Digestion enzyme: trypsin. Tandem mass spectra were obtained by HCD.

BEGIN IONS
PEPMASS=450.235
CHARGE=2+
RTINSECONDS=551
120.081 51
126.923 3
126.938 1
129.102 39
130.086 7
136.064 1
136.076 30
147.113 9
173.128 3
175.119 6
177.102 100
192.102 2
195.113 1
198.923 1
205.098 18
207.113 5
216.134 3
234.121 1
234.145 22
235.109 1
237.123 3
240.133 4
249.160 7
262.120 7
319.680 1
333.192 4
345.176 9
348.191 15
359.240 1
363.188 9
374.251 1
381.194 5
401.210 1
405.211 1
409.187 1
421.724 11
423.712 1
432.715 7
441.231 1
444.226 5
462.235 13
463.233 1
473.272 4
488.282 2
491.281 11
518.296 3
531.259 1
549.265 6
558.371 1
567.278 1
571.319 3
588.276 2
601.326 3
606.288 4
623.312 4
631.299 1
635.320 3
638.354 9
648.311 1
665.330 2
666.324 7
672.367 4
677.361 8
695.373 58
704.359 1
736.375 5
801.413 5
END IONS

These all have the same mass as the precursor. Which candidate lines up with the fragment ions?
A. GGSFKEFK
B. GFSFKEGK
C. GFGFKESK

Option C, GFGFKESK. Matched fragment ions of the b and y series: 3 for A, 5 for B and 13 for C.

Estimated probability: 0.99
Peaks accounted for: immonium F = 120.081, y1-H2O = 129.102, y1-NH3 = 130.086, y1 = 147.113, a2 = 177.102, b2 = 205.098, y2-H2O = 216.134, a3 = 234.121, y2 = 234.145, b3 = 262.120, y5++ = 319.680, int. GFK = 333.192, y3-H2O = 345.176, y6++ = 348.191, y3 = 363.188, a4 = 381.194, int. FKE = 405.211, b4 = 409.187, y7++ = 421.724, prec-H2O++ = 441.231, int. GFKE = 462.235, y4-H2O = 473.272, y4 = 491.281, y5 = 638.354, b6-H2O = 648.311, b6 = 666.324, y6-H2O = 677.361, y6 = 695.373